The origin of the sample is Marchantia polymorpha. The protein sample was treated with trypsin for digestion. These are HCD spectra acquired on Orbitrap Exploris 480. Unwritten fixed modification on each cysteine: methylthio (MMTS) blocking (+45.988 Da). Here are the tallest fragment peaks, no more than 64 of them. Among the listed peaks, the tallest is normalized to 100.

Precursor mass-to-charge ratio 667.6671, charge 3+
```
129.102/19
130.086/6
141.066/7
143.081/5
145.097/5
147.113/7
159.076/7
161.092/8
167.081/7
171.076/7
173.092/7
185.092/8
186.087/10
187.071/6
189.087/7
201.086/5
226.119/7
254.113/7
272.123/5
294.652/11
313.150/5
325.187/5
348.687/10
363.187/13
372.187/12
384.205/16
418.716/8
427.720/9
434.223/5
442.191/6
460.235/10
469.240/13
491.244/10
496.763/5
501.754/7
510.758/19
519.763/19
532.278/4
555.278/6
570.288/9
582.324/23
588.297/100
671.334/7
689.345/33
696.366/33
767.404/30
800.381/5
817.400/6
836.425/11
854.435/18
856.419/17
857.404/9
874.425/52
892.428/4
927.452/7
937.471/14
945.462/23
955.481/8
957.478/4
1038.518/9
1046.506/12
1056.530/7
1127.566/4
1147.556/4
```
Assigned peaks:
mz,ion
129.102,y1-H2O
130.086,y1-NH3
141.066,int AS-H2O
147.113,y1
159.076,int AS
161.092,int ST-CO
171.076,int ST-H2O
173.092,y3-H2O++
186.087,int NA
187.071,int DA
189.087,int ST
226.119,b5-H2O++
294.652,y6++
313.150,int PGAS
325.187,int PIN
348.687,b7++
363.187,y3
372.187,b4
384.205,b8++
418.716,b9-H2O++
427.720,b9++
434.223,y4
442.191,int PGASE
469.240,b5
491.244,y5
519.763,b11-H2O++
555.278,b12-H2O++
570.288,y6-H2O
582.324,b6
588.297,y6
671.334,y7-H2O
689.345,y7
696.366,b7
767.404,b8
800.381,y8-NH3
817.400,y8
836.425,b9-H2O
854.435,b9
856.419,y9-H2O
857.404,y9-NH3
874.425,y9
927.452,y10-H2O
937.471,b10-H2O
945.462,y10
955.481,b10
1038.518,b11-H2O
1046.506,y11
1056.530,b11
1127.566,b12
1147.556,y12
Possible peptides:
1. KGDAPINASTTAGQTPGASEK (0.99)
Chemical formula: C82H137N25O33
Precursor mass error: -0.8 ppm
Backbone bonds with an ion: 16 of 20
Neutral mass: 1999.979 Da
Stretches of unproven order: K1-A4, S19-E20